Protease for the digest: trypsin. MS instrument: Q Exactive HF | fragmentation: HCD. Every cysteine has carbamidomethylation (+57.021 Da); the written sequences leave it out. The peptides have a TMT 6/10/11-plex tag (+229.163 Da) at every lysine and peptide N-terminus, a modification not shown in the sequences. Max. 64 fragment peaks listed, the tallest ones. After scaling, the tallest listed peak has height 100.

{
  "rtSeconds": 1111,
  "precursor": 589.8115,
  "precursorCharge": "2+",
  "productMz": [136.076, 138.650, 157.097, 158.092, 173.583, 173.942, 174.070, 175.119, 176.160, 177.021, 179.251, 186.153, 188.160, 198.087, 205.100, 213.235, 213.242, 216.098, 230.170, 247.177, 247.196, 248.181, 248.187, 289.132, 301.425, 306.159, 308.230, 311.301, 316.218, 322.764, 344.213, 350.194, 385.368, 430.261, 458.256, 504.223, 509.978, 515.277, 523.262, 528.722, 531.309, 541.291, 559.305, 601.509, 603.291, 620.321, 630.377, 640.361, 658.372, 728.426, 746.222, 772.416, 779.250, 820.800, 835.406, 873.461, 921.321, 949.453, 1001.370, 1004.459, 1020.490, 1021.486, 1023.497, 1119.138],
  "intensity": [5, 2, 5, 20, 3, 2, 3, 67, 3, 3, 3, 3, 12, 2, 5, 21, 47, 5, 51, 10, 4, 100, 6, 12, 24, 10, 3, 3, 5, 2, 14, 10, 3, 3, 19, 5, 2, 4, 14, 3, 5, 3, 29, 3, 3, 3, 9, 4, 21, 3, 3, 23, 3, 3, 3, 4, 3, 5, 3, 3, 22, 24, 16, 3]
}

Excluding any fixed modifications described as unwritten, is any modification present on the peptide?
None to report.

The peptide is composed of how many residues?
8 residues.

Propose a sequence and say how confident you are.
NNTVNTMR, near certain, 99%

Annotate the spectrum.
y(1) at 175.119; y(2) at 306.159; y(5) at 620.321; y(7) at 835.406; b(1) at 344.213; b(2) at 458.256; b(3) at 559.305; b(4) at 658.372; b(5) at 772.416; b(6) at 873.461; y(1)-NH3 at 158.092; y(2)-NH3 at 289.132; y(4)-NH3 at 504.223; y(5)-NH3 at 603.291; b(3)-H2O at 541.291; b(4)-H2O at 640.361; a(1) at 316.218; a(2) at 430.261; a(3) at 531.309; a(4) at 630.377; cleaved tag at 230.170

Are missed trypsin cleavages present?
The peptide contains none.

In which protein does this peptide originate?
Glycogen phosphorylase, brain form (Pygb, Q8CI94), residues 236 to 243 (not unique: other genes encoding it, 1).

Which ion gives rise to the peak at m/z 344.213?
Peak at m/z 344.213, assigned b(1): the first residue (N), charge 1+.